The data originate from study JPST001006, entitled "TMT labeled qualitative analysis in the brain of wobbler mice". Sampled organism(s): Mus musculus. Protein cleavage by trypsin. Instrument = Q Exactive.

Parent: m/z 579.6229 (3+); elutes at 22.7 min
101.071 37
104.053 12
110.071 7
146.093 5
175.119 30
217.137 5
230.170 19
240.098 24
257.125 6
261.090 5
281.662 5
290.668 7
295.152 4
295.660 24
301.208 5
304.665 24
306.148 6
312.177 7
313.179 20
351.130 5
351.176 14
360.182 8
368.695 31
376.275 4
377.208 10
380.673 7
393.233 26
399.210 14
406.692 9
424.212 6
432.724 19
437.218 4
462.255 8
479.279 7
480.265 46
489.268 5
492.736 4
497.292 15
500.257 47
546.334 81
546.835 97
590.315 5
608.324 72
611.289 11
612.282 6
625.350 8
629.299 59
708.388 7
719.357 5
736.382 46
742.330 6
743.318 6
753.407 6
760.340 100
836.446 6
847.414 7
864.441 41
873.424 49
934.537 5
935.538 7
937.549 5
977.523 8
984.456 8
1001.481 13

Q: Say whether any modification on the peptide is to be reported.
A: Yes. Reportable: a TMT 6/10/11-plex tag on the N-terminus.

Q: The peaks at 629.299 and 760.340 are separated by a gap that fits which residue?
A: The peaks are 131.041 apart, matching methionine (M) with residue mass 131.040.

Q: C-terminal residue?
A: That is arginine (R).

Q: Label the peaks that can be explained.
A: {"y1": 175.12, "y2": 312.18, "y3": 399.21, "y4": 500.26, "y5": 629.30, "y6": 760.34, "y6(2+)": 380.67, "y7": 873.42, "y7(2+)": 437.22, "y8": 1001.48, "b1": 393.23, "b2": 480.27, "b3": 608.32, "b4": 736.38, "b5": 864.44, "b6": 977.52, "y2-17": 295.15, "y5-18": 611.29, "y5-18(2+)": 306.15, "y6-18": 742.33, "y6-17": 743.32, "y8-17": 984.46, "y8-17(2+)": 492.74, "b2-18": 462.26, "b3-18": 590.32, "b4-17": 719.36, "b5-17": 847.41, "a4": 708.39, "a5": 836.45, "QQ internal": 257.13, "ME internal": 261.09, "imm Q": 101.07, "imm M": 104.05, "imm H": 110.07, "whole tag": 230.17}

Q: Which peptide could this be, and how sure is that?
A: (tmt)-YSQQQLMETSHR 99%

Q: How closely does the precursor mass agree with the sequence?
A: The m/z calculates to 579.6244, so the error is -2.6 ppm.